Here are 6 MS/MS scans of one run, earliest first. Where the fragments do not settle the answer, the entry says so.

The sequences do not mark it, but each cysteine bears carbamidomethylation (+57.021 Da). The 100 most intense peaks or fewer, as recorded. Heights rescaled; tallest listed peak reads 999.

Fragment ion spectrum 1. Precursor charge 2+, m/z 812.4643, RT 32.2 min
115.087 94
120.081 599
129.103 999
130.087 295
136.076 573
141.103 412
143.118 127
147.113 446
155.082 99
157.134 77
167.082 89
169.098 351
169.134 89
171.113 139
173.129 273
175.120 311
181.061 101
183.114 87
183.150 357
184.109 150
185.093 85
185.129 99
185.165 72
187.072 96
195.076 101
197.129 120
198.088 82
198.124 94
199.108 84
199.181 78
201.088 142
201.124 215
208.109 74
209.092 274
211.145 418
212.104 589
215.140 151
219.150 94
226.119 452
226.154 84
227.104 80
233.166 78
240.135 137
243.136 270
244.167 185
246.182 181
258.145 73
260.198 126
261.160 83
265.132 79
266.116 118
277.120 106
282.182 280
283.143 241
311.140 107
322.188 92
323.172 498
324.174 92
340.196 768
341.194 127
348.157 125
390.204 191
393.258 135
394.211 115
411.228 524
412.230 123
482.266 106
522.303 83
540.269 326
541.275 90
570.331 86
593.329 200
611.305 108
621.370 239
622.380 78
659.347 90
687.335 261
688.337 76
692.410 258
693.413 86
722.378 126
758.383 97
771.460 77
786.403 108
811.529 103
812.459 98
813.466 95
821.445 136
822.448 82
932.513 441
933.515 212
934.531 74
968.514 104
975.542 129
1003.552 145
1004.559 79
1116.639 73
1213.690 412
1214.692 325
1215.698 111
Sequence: unknown

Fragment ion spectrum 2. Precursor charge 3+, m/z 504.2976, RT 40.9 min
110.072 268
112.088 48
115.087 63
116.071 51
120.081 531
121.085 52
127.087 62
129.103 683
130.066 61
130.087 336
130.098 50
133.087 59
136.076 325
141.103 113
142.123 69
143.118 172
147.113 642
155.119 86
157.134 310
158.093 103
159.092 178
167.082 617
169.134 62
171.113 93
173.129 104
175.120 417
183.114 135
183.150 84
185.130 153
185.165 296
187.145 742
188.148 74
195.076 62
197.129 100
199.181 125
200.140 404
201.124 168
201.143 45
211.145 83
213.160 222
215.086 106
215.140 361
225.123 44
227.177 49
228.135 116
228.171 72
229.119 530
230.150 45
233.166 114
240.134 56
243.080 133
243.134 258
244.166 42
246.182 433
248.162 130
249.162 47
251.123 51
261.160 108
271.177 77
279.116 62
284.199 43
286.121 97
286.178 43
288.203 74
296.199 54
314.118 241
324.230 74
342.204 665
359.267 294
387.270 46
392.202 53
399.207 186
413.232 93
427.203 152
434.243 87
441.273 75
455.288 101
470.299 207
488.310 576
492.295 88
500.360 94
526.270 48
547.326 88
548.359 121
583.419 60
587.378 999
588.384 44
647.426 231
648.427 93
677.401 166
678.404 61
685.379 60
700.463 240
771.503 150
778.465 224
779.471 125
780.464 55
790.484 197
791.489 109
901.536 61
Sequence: LGLKEFYILWTK
Assignment confidence: 80%
Ion assignments: y2-NH3++ (116.071) | imm. F (120.081) | imm. F iso1 (121.085) | y1-H2O (129.103) | y1-NH3 (130.087) | imm. Y (136.076) | a2 (143.118) | y1 (147.113) | imm. W (159.092) | b2 (171.113) | y2-H2O (230.150) | y2 (248.162) | b3 (284.199) | y3 (434.243) | y4 (547.326)
Looks chimeric with: NLMFLVLR/2 at m/z 503.30, with y1 (175.120) | b2 (228.135) | y2 (288.203) | y3 (387.270) | y4 (500.360) | y5 (647.426) | y6 (778.465)

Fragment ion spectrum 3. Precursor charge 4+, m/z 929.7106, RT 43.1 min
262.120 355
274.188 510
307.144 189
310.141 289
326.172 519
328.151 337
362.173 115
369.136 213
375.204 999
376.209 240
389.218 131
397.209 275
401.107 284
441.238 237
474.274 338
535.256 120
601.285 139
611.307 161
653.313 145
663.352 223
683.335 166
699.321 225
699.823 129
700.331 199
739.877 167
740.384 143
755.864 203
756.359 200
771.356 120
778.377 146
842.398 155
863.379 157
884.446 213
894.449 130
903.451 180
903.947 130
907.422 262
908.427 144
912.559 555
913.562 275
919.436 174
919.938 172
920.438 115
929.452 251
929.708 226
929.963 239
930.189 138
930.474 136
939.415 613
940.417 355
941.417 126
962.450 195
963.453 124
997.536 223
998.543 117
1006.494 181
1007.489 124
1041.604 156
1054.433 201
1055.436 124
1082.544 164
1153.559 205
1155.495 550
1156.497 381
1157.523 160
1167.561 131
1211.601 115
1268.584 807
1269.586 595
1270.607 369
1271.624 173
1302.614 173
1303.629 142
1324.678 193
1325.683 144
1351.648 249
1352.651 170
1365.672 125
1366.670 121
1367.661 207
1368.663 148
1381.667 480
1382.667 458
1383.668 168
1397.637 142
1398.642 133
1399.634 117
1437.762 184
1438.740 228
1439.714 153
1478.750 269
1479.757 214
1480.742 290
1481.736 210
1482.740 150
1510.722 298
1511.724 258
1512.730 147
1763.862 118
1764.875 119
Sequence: unassigned

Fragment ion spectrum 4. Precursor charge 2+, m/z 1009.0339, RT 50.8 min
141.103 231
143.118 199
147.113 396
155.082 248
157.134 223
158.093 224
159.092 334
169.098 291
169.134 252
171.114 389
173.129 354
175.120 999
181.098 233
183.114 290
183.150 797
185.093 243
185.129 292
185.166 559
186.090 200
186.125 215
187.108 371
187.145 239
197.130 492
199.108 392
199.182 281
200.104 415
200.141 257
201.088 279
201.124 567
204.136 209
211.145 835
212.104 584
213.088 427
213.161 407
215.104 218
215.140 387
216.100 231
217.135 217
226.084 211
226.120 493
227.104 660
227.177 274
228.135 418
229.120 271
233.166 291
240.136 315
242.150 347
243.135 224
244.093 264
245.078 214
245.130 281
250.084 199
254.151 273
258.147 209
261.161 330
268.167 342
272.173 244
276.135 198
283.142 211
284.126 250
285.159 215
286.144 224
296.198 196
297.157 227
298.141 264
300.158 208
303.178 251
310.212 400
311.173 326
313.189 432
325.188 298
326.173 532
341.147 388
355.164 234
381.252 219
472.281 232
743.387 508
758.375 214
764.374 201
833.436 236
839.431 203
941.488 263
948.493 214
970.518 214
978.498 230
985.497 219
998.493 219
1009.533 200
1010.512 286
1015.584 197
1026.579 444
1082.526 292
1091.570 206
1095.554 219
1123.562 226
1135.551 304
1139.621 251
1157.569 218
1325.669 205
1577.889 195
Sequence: no confident match

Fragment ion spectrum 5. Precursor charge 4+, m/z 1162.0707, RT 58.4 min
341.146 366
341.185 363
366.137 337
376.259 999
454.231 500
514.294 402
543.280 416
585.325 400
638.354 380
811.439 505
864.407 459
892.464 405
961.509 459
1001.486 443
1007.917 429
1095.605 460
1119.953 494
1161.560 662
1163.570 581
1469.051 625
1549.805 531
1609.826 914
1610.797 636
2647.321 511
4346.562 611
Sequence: none found

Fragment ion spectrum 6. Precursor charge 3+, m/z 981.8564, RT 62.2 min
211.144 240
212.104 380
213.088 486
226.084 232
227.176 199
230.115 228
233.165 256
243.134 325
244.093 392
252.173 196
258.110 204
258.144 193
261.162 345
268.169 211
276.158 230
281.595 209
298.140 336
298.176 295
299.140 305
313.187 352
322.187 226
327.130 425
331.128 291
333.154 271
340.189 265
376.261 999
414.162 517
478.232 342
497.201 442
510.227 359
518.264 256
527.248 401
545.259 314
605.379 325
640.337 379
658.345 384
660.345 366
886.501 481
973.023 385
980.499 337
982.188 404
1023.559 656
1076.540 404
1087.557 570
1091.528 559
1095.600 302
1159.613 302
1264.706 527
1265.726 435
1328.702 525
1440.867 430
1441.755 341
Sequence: LSDQTILFQGAGEAALGIAHLIVM[Oxidation]AMEK
Assignment confidence: 60%
Ion assignments: internal-AGE (258.110) | y2-H2O (258.144) | y2 (276.158) | b3-H2O (298.140) | internal-AALG (313.187) | internal-IAH (322.187) | internal-SDQ (331.128) | internal-FQG (333.154) | y4 (478.232) | b5-H2O (527.248) | b5 (545.259) | b6-H2O (640.337) | b6 (658.345) | y9 (1087.557) | y12-CH4SO (1264.706) | y12 (1328.702)

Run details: The study covers Rattus norvegicus and Cavia porcellus. The sample: run type: fraction series; material: cochlea (whole tissue); health: healthy; extract: SDS-PAGE in-gel trypsin digest; fraction: gel slice 4. Proteolysis: trypsin. MS2 spectra: HCD, acquired on Q Exactive.